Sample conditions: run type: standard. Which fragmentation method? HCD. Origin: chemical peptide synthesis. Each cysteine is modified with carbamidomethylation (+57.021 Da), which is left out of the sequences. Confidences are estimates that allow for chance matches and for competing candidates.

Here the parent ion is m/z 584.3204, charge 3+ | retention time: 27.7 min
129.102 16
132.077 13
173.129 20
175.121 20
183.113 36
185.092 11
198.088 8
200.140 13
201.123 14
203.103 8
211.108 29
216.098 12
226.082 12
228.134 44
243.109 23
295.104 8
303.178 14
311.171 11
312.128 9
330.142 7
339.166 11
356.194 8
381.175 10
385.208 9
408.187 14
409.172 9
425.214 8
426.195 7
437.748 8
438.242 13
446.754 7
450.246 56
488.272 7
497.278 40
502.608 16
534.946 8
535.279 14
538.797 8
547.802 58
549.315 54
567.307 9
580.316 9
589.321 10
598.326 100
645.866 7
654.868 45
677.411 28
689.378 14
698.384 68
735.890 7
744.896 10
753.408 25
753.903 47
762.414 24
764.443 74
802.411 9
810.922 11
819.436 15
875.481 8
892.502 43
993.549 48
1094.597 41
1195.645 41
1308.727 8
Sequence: LNQSLTTTQSKVFQR (confidence 0.99)
Chemical formula: C75H127N23O25 | Precursor mass error: +1.2 ppm | Share of listed intensity explained: 86% | Bonds covered: 14 of 14 | Neutral mass: 1749.939 Da
Annotated peaks: 175.121 y1+ +R; 303.178 y2+ +Q; 450.246 y3+ +F; 549.315 y4+ +V; 677.411 y5+ +K; 764.443 y6+ +S; 892.502 y7+ +Q; 446.754 y7++; 993.549 y8+ +T; 497.278 y8++; 1094.597 y9+ +T; 547.802 y9++; 1195.645 y10+ +T; 598.326 y10++; 1308.727 y11+ +L; 654.868 y11++; 698.384 y12++ +S; 762.414 y13++ +Q; 819.436 y14++ +N; 228.134 b2+ +LN; 356.194 b3+ +Q; 875.481 y7-NH3+; 437.748 y7-H2O++; 438.242 y7-NH3++; 488.272 y8-H2O++; 538.797 y9-H2O++; 589.321 y10-H2O++; 645.866 y11-H2O++; 689.378 y12-H2O++; 753.408 y13-H2O++; 753.903 y13-NH3++; 810.922 y14-NH3++; 211.108 b2-NH3+; 339.166 b3-NH3+; 425.214 b4-H2O+; 426.195 b4-NH3+; 200.140 a2+; 173.129 int(SL-CO); 183.113 int(SL-H2O); 185.092 int(TT-H2O); 198.088 int(QS-H2O); 201.123 int(SL); 203.103 int(TT); 216.098 int(QS); 243.109 int(NQ); 330.142 int(NQS)